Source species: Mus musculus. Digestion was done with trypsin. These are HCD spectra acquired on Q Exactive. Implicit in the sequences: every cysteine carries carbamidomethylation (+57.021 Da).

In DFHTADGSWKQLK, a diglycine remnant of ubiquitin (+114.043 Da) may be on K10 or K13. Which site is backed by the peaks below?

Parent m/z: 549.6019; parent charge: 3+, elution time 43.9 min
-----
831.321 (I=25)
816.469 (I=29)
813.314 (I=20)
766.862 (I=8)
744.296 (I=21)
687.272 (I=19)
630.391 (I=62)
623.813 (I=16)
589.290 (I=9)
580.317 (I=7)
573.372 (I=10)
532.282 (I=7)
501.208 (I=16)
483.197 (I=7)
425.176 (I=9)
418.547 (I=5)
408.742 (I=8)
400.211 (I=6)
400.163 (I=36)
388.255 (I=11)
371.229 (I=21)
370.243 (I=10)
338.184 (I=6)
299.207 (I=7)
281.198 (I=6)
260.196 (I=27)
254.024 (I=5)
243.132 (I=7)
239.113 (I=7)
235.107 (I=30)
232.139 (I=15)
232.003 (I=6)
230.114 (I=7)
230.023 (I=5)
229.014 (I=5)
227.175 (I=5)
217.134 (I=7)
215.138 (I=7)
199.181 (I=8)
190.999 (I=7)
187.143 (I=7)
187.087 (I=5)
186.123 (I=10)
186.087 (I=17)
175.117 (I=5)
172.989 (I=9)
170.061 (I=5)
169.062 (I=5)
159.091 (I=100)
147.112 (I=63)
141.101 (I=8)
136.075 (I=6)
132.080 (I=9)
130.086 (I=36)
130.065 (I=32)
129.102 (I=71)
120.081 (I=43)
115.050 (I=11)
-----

The site that agrees with y1 at 147.112, y2 at 260.196 and y3 at 388.255 is K10 and not K13. The modification is on K10: DFHTADGSWK[GG]QLK.

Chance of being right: 0.99
Fragment ions: y1 = 147.112, y2 = 260.196, y3 = 388.255, y4 = 630.391, y5 = 816.469, y5++ = 408.742, b3 = 400.163, b4 = 501.208, b6 = 687.272, b7 = 744.296, b8 = 831.321, y1-H2O = 129.102, y1-NH3 = 130.086, y3-H2O = 370.243, y3-NH3 = 371.229, b4-H2O = 483.197, b8-H2O = 813.314, a2 = 235.107, internal-HT = 239.113, internal-HTAD = 425.176, imm(F) = 120.081, imm(W) = 159.091